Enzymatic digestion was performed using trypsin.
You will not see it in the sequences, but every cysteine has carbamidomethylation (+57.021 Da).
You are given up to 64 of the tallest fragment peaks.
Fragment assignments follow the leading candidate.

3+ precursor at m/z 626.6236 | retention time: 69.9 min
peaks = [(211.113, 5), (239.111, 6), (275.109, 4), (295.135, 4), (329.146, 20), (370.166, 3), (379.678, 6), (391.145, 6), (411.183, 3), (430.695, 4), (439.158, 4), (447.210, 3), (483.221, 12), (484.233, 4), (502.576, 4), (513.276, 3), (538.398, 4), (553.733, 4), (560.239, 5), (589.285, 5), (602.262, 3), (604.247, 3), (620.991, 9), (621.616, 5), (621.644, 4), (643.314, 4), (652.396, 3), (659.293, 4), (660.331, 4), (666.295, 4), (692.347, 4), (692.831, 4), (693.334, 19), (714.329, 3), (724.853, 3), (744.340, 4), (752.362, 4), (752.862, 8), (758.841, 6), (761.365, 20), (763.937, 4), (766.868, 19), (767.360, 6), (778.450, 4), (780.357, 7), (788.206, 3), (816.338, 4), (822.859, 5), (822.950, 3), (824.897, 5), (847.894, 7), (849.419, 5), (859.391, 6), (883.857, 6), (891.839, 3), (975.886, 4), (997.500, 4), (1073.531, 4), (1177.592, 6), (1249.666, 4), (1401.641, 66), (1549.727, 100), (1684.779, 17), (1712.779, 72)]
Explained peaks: no ion series assigned
Proposed peptides: unassigned